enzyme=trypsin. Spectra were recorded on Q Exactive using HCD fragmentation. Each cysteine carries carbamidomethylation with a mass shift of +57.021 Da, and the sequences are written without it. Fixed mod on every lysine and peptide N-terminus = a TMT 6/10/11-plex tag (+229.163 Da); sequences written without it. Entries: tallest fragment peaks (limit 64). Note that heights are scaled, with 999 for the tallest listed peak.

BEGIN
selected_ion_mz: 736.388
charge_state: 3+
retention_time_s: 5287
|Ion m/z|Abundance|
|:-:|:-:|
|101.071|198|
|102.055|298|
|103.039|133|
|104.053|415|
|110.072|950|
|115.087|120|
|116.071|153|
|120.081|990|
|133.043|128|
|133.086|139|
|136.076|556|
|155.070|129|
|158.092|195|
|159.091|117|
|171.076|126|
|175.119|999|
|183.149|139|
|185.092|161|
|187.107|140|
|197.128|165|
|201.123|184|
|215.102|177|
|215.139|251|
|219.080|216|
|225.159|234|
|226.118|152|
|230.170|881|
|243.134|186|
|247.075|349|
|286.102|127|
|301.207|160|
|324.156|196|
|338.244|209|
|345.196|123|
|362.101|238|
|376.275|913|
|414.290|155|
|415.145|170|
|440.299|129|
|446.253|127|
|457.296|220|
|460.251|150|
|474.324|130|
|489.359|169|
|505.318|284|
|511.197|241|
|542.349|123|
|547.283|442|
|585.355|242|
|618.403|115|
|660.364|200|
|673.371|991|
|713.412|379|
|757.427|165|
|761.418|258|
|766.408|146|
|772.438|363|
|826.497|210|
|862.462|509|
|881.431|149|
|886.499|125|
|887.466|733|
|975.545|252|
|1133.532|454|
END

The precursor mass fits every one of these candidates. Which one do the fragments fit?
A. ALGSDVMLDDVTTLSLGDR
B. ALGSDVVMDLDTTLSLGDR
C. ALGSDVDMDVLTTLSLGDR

Option: C; peptide: ALGSDVDMDVLTTLSLGDR. Matches among the b and y ions: 10 for A, 10 for B and 13 for C.

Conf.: 0.99
Assignments:
- 175.119: y1
- 673.371: b5
- 230.170: whole tag
- 887.466: b7
- 862.462: y8
- 1133.532: b9
- 547.283: y5
- 104.053: M immonium
- 772.438: b6
- 761.418: y7
- 975.545: y9
- 362.101: internal DMD
- 660.364: y6
- 158.092: y1-NH3
- 301.207: b1
- 414.290: b2
- 460.251: y4